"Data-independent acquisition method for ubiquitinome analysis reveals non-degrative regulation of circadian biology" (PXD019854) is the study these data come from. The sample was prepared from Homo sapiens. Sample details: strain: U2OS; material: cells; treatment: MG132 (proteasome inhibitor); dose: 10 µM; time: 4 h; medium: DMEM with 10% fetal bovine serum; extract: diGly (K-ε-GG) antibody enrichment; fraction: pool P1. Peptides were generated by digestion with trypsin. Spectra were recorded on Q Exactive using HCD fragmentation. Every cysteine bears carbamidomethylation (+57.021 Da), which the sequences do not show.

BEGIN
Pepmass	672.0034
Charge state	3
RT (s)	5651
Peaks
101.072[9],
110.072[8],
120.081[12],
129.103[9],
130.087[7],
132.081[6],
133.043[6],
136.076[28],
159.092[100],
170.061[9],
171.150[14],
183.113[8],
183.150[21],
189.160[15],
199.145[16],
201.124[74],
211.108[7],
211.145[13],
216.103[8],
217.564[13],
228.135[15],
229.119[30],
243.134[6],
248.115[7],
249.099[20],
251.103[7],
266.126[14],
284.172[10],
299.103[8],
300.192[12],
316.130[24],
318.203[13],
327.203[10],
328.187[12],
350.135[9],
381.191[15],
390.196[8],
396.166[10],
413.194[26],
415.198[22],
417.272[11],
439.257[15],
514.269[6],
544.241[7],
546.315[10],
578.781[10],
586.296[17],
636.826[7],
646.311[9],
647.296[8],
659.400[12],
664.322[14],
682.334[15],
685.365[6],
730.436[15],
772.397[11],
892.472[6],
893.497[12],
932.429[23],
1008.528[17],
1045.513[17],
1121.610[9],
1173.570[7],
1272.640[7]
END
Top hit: DLWEVVVQICSVSSQHK
Probability correct: 90%
Not ruled out: nothing close
Elemental formula: C88H140N24O28S | Precursor mass error: -5.3 ppm | Backbone bonds with an ion: 11 of 16 | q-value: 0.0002 | Protein: Integrator complex subunit 8 (INTS8, Q75QN2) | Position in protein: 716-732 | Species: Homo sapiens | Order taken from the database: D1-L2, S13-Q15, H16-K17
Peak annotations: immonium W = 159.092, a2 = 201.124, b2 = 229.119, y8 = 932.429, b3 = 415.198, y9 = 1045.513, y5 = 586.296, int(EVV) = 328.187, y7 = 772.397, int(VVQ) = 327.203, y2 = 284.172, y10-17^2+ = 578.781, immonium Q = 101.072, y1-18 = 129.103, immonium H = 110.072, y1-17 = 130.087, y10 = 1173.570, y11^2+ = 636.826, y11 = 1272.640, b4 = 544.241, b2-18 = 211.108, y6 = 685.365, int(WEVV) = 514.269, immonium C(cam) = 133.043